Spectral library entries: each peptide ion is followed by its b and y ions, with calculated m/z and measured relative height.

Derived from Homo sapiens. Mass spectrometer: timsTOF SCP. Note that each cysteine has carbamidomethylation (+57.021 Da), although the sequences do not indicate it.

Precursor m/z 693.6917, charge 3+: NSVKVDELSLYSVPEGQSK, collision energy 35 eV
- 419.225 | 95 (y4+)
- 443.237 | 78 (b8++)
- 486.753 | 100 (b9++)
- 528.314 | 71 (b5+)
- 548.267 | 53 (y5+)
- 645.320 | 73 (y6+)
- 654.346 | 68 (y12++)
- 744.389 | 75 (y7+)
- 772.384 | 48 (b7+)
- 831.421 | 66 (y8+)
- 859.436 | 50 (b16++)
- 972.500 | 54 (b9+)
- 994.484 | 38 (y9+)
- 1107.568 | 82 (y10+)
- 1194.600 | 39 (y11+)

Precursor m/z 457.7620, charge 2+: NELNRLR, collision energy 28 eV
- 244.093 | 100 (b2+)
- 288.203 | 94 (y2+)
- 357.177 | 52 (b3+)
- 444.304 | 57 (y3+)
- 558.347 | 46 (y4+)
- 627.321 | 44 (b5+)
- 671.431 | 43 (y5+)
- 740.405 | 16 (b6+)

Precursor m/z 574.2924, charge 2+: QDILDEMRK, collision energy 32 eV
- 303.214 | 100 (y2+)
- 357.177 | 54 (b3+)
- 434.254 | 86 (y3+)
- 470.261 | 48 (b4+)
- 563.297 | 73 (y4+)
- 678.324 | 76 (y5+)
- 791.408 | 83 (y6+)
- 904.492 | 38 (y7+)
- 1019.519 | 56 (y8+)

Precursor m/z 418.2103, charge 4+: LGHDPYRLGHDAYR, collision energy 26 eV
- 338.182 | 52 (y2+)
- 359.667 | 31 (y6++)
- 409.219 | 100 (y3+)
- 420.212 | 21 (b7++)
- 423.199 | 26 (b4+)
- 494.260 | 52 (y8++)
- 524.246 | 36 (y4+)
- 575.791 | 61 (y9++)
- 624.318 | 99 (y10++)
- 661.305 | 50 (y5+)
- 681.831 | 55 (y11++)
- 718.327 | 17 (y6+)
- 750.361 | 29 (y12++)
- 831.411 | 36 (y7+)
- 839.416 | 14 (b7+)

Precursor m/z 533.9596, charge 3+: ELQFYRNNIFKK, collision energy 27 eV
- 275.208 | 57 (y2+)
- 371.193 | 58 (b3+)
- 422.276 | 52 (y3+)
- 460.277 | 85 (y7++)
- 518.261 | 34 (b4+)
- 535.360 | 75 (y4+)
- 541.809 | 94 (y8++)
- 615.343 | 100 (y9++)
- 649.403 | 75 (y5+)
- 679.372 | 77 (y10++)
- 681.324 | 49 (b5+)
- 735.914 | 82 (y11++)
- 1065.511 | 8 (b8+)

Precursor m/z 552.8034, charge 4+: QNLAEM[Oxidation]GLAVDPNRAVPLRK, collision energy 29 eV
- 427.230 | 32 (b4+)
- 513.351 | 47 (y4+)
- 525.830 | 88 (y9++)
- 556.273 | 42 (b5+)
- 583.344 | 79 (y10++)
- 632.878 | 100 (y11++)
- 668.396 | 89 (y12++)
- 683.456 | 7 (y6+)
- 724.938 | 63 (y13++)
- 753.449 | 77 (y14++)
- 760.329 | 58 (b7+)
- 763.375 | 23 (b14++)
- 927.007 | 77 (y17++)

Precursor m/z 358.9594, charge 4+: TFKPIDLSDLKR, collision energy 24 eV
- 416.298 | 75 (y3+)
- 480.280 | 100 (y8++)
- 531.325 | 93 (y4+)
- 618.357 | 28 (y5+)
- 846.468 | 37 (y7+)

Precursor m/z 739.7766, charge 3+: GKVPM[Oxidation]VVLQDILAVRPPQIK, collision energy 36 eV
- 285.192 | 47 (b3+)
- 567.872 | 46 (y10++)
- 582.361 | 21 (y5+)
- 628.349 | 19 (b6+)
- 689.414 | 24 (y12++)
- 727.417 | 33 (b7+)
- 740.434 | 100 (b14++)
- 745.956 | 49 (y13++)
- 837.531 | 42 (y7+)
- 845.025 | 42 (y15++)
- 908.568 | 53 (y8+)
- 967.069 | 18 (y17++)
- 968.560 | 46 (b9+)
- 979.566 | 48 (b18++)
- 1021.652 | 49 (y9+)
- 1083.587 | 18 (b10+)

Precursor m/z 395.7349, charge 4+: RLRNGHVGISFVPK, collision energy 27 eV
- 244.166 | 39 (y2+)
- 343.234 | 71 (y3+)
- 367.712 | 93 (b6++)
- 445.757 | 100 (b8++)
- 502.299 | 62 (b9++)
- 545.815 | 81 (b10++)
- 577.334 | 68 (y5+)
- 747.440 | 57 (y7+)